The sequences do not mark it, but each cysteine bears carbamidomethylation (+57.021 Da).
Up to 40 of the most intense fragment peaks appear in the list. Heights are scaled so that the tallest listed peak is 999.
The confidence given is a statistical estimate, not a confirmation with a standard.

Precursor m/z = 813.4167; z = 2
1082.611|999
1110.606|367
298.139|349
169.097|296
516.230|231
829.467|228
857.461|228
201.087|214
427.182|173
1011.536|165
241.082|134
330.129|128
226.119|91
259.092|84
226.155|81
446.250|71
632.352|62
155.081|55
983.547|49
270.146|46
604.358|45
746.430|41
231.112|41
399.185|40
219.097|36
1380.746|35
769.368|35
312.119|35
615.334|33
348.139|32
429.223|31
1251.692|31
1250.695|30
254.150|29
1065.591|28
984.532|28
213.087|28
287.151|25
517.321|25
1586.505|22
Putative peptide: AAFRVSPQPGVPAEEA [strong, 90%]
Elemental formula: C72H112N20O23; Theoretical neutral mass: 1624.8209 Da; Mass error: -1.3 ppm; Cleavages seen: 7 of 15; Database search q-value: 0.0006; Measured neutral mass: 1624.819 Da
Assigned peaks: 201.087 y2-18, 219.097 y2, 254.150 int PGV, 298.139 int PAE, 330.129 y3-18, 348.139 y3, 427.182 int PAEE, 429.223 b4-17, 446.250 b4, 516.230 y5, 604.358 a6, 632.352 b6, 769.368 y8, 829.467 a8, 857.461 b8, 983.547 a10, 1011.536 b10, 1082.611 a11, 1110.606 b11

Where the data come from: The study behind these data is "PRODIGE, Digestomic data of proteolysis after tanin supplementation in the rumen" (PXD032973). Sample organism: Medicago x varia. There was no protease digestion in this experiment.